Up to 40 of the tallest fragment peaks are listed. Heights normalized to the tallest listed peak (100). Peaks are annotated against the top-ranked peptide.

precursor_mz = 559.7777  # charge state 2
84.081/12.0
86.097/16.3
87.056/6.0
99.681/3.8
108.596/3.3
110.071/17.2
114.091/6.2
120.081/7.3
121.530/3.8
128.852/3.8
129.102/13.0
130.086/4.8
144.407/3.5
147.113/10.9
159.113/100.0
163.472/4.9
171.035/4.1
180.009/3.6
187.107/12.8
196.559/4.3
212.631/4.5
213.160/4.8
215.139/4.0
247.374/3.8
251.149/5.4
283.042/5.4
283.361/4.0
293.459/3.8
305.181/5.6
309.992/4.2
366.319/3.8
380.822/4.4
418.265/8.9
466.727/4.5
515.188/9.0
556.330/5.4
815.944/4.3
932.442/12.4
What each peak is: 84.08 immonium K-NH3 | 86.10 immonium L/I | 110.07 immonium H | 120.08 immonium F | 129.10 y1-H2O | 130.09 y1-NH3 | 147.11 y1 | 159.11 a2 | 187.11 b2 | 251.15 internal HI | 305.18 y3 | 418.27 y4 | 466.73 y8 2+ | 515.19 internal DDFH | 932.44 y8
Putative IDs: {"SVDDFHIGTK": "90%"}
Explained intensity: 71% | Bond coverage: 4 of 9 | Species: Sparus aurata | Observed mass: 1117.541 Da

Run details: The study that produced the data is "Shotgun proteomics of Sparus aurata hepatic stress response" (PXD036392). Material from Sparus aurata was analysed. Label-free shotgun proteomics of gilthead seabream liver to characterise the hepatic stress response. Three separate trials (overcrowding, repeated net handling with air exposure, and hypoxia) each compared a control group with a challenged group in triplicate tanks, with two fish sampled per tank. Experimental condition: material: liver; trial: overcrowding; time: 54 days. For digestion, trypsin was used. MS used: Q Exactive.